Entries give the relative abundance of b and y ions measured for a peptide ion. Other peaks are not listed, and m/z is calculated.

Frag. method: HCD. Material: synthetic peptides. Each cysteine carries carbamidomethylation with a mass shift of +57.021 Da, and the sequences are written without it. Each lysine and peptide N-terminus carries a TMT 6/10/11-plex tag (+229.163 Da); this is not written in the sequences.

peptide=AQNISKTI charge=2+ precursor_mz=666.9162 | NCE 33
#1 301.2073 (93) <b1>
#2 429.2659 (55) <b2>
#3 543.3088 (57) <b3>
#4 550.8450 (100) <b6++>
#5 590.4075 (28) <y3>
#6 601.3689 (86) <b7++>
#7 656.3929 (69) <b4>
#8 677.4395 (91) <y4>
#9 743.4249 (26) <b5>
#10 790.5236 (27) <y5>
#11 904.5665 (36) <y6>
#12 1032.6251 (44) <y7>

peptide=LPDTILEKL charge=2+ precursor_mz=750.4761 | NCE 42
#1 343.2543 (100) <b1>
#2 440.3070 (3) <b2>
#3 489.3598 (38) <y2>
#4 555.3340 (37) <b3>
#5 618.4024 (36) <y3>
#6 656.3817 (17) <b4>
#7 684.9288 (3) <b8++>
#8 731.4865 (34) <y4>
#9 769.4657 (13) <b5>
#10 844.5705 (8) <y5>
#11 882.5498 (9) <b6>
#12 945.6182 (20) <y6>
#13 1011.5924 (8) <b7>
#14 1060.6451 (6) <y7>
#15 1157.6979 (50) <y8>

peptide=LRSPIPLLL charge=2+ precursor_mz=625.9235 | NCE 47
#1 132.1019 (7) <y1>
#2 245.1860 (20) <y2>
#3 342.2237 (22) <b4++>
#4 343.2543 (15) <b1>
#5 398.7657 (42) <b5++>
#6 447.2921 (100) <b6++>
#7 455.3228 (5) <y4>
#8 499.3554 (19) <b2>
#9 503.8342 (15) <b7++>
#10 586.3874 (8) <b3>
#11 683.4402 (12) <b4>
#12 796.5242 (33) <b5>
#13 893.5770 (4) <b6>
#14 1006.6611 (5) <b7>

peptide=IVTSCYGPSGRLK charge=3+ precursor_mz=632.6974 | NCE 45
#1 343.2543 (91) <b1>
#2 376.2757 (100) <y1>
#3 442.3227 (50) <b2>
#4 472.2979 (7) <y7++>
#5 489.3598 (45) <y2>
#6 543.3704 (35) <b3>
#7 553.8296 (7) <y8++>
#8 630.4024 (34) <b4>
#9 633.8450 (11) <y9++>
#10 677.3610 (14) <y10++>
#11 727.8848 (13) <y11++>
#12 777.4190 (16) <y12++>
#13 790.4330 (36) <b5>
#14 886.5671 (16) <y6>
#15 943.5886 (30) <y7>
#16 953.4964 (12) <b6>
#17 1010.5178 (14) <b7>
#18 1107.5706 (59) <b8>
#19 1266.6826 (9) <y9>
#20 1353.7146 (14) <y10>
#21 1454.7623 (10) <y11>
#22 1553.8307 (7) <y12>